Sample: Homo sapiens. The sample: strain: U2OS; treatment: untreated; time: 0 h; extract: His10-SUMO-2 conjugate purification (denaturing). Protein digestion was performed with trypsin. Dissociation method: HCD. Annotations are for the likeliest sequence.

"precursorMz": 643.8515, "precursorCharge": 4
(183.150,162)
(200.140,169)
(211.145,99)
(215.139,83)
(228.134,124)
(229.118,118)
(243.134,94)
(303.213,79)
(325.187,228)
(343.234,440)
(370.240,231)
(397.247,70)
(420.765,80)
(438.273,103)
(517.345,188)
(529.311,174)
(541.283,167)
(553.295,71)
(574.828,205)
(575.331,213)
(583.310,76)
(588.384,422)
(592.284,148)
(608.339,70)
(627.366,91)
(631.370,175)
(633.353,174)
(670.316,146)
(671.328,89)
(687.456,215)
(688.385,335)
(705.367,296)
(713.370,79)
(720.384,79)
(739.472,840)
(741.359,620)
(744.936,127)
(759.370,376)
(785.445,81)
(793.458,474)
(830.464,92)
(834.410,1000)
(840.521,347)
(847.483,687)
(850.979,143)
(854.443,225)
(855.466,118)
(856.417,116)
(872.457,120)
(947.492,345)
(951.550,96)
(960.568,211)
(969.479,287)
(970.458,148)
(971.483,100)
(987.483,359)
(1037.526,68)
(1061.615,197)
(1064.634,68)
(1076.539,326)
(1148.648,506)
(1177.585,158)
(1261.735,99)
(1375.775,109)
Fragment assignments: 303.213 [y2], 517.345 [y4], 588.384 [y5], 687.456 [y6], 847.483 [y7], 960.568 [y8], 1061.615 [y9], 1148.648 [y10], 574.828 [y10²⁺], 1261.735 [y11], 631.370 [y11²⁺], 1375.775 [y12], 688.385 [y12²⁺], 744.936 [y13²⁺], 793.458 [y14²⁺], 529.311 [y14³⁺], 850.979 [y15²⁺], 759.370 [b7], 872.457 [b8], 987.483 [b9], 200.140 [y3-NH3²⁺], 830.464 [y7-NH3], 541.283 [b5-H2O], 670.316 [b6-H2O], 741.359 [b7-H2O], 854.443 [b8-H2O], 969.479 [b9-H2O], 970.458 [b9-NH3], 183.150 [internal-PL-CO], 211.145 [internal-PL], 215.139 [internal-TI], 228.134 [internal-LN], 229.118 [internal-ID], 243.134 [internal-LE], 325.187 [internal-PLN], 438.273 [internal-PLNL], 575.331 [y10²⁺ 13C]
Candidates:
1. EGMKLEAIDPLNLSTIC[+57.0215]VATIRK (confidence 99%)
Mods: carbamidomethylation on C17 | Monoisotopic mass: 2571.3764 Da | Precursor mass error: +0.2 ppm | Explained intensity: 59% | Protein: MBT domain-containing protein 1 (MBTD1, Q05BQ5) | Location: 386-408 | Protein's organism: Homo sapiens | Measured neutral mass: 2571.377 Da